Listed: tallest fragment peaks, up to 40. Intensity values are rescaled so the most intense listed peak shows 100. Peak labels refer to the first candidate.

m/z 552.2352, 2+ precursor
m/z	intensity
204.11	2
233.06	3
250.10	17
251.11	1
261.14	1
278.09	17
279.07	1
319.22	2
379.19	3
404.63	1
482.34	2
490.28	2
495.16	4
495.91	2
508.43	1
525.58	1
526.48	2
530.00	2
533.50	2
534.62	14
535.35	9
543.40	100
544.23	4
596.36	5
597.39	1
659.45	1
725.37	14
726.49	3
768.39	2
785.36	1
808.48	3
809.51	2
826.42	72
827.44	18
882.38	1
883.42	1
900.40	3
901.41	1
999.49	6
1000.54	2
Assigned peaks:
m/z 204.11: y2
m/z 319.22: y3
m/z 596.36: y5
m/z 725.37: y6
m/z 826.42: y7
m/z 495.16: y8²⁺
m/z 278.09: b2
m/z 379.19: b3
m/z 785.36: b6
m/z 900.40: b7
m/z 808.48: y7-H2O
m/z 250.10: a2
m/z 543.40: parent-H2O²⁺
m/z 597.39: y5 M+1
m/z 726.49: y6 M+1
m/z 809.51: y7-H2O M+1
m/z 827.44: y7 M+1
m/z 901.41: b7 M+1
Peptide candidates:
1) NYTENYDGK	99%
PTMs: none; Chemical formula: C47H66N12O19; Theoretical neutral mass: 1102.4567 Da; Precursor error: -0.8 ppm; Backbone bonds with an ion: 6 of 8; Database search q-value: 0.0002

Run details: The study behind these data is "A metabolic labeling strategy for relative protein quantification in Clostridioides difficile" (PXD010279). The sample was taken from Clostridioides difficile 630. Sample conditions: strain: 630Δerm; material: cells; extract: cytosolic protein fraction; medium: brain heart infusion (BHI) complex medium; time: late exponential phase; internal standard: 15N-labelled cells grown on 15N-CDCM. Cleaved with trypsin. Instrument used: LTQ Orbitrap Velos. Fragmentation used: CID. Fragments were measured at unit resolution, so match them within 0.5 m/z.